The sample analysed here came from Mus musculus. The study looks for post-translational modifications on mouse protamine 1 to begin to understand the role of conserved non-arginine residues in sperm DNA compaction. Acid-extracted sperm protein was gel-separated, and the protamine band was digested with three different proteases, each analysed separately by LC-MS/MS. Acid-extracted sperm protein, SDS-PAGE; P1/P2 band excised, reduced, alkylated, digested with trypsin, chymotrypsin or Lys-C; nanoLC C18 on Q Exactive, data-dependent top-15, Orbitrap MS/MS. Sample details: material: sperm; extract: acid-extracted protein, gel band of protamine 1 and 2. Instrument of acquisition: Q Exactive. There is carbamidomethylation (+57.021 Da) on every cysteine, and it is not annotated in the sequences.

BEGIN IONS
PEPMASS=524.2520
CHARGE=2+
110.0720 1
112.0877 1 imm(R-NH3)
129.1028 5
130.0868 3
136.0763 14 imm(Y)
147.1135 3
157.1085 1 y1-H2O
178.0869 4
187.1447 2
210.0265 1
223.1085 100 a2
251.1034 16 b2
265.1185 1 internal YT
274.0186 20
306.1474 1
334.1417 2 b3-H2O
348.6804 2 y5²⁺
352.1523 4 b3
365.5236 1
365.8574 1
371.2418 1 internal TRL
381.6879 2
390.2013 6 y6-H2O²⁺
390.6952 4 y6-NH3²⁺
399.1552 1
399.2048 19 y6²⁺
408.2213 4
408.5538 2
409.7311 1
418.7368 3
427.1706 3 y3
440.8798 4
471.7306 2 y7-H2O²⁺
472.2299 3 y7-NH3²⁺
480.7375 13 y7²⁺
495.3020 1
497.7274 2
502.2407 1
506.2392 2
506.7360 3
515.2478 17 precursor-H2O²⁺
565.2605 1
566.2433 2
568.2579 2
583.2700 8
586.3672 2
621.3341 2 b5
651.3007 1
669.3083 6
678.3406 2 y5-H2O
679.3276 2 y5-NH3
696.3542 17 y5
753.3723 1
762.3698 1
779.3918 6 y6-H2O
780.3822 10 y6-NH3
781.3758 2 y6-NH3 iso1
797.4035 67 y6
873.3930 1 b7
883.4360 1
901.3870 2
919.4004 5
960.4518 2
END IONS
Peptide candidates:
* SYTRLT[Phospho]AR	45%
* SYRTLT[Phospho]AR	30%
* none of these	25%
Observed mass: 1046.489 Da